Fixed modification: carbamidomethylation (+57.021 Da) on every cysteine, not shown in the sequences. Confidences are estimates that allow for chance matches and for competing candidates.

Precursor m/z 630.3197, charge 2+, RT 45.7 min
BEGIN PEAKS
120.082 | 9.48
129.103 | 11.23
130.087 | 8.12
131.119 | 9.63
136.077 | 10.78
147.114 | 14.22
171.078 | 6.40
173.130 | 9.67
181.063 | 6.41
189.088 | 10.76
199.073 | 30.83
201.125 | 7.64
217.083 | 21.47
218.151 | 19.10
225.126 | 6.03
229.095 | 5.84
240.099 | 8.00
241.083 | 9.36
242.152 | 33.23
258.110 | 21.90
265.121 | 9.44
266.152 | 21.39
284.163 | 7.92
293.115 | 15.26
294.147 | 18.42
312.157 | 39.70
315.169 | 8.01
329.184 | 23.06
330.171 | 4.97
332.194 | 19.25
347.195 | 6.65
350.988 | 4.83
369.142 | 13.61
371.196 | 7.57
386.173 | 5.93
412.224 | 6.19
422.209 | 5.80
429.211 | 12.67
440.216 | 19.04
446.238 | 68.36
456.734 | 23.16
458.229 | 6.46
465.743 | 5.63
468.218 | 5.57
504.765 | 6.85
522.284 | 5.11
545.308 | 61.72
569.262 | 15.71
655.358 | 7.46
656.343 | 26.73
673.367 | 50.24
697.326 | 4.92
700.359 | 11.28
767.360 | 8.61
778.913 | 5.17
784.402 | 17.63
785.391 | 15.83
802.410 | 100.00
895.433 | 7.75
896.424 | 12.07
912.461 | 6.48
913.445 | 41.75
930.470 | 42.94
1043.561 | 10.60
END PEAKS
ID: ESLQEQVNNAK
Confidence: 99%
Modified residues: none
Molecular formula: C51H86N16O21
Error: +7.5 ppm
Matched intensity: 78%
Protein match: Probable G-protein coupled receptor 156 (GPR156, Q8NFN8)
Residues: 370-380
Order not fixed by the main ion series: E1-S2
Identified fragments: 129.103 [y1-H2O+], 130.087 [y1-NH3+], 147.114 [y1+], 189.088 [a2+], 199.073 [b2-H2O+], 201.125 [y2-NH3+], 217.083 [b2+], 218.151 [y2+], 229.095 [int(NN)], 240.099 [int(QE-H2O)], 242.152 [int(LQ)], 258.110 [int(QE)], 312.157 [b3-H2O+], 315.169 [y3-NH3+], 329.184 [int(SLQ)], 330.171 [b3+], 332.194 [y3+], 371.196 [int(LQE)], 386.173 [int(QEQ)], 429.211 [y4-NH3+], 440.216 [b4-H2O+], 446.238 [y4+], 456.734 [y8-H2O++], 458.229 [b4+], 465.743 [y8++], 522.284 [y9++], 545.308 [y5+], 569.262 [b5-H2O+], 656.343 [y6-NH3+], 673.367 [y6+], 697.326 [b6-H2O+], 784.402 [y7-H2O+], 785.391 [y7-NH3+], 802.410 [y7+], 912.461 [y8-H2O+], 913.445 [y8-NH3+], 930.470 [y8+], 1043.561 [y9+]

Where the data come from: Sample from Homo sapiens. Fragmentation: HCD.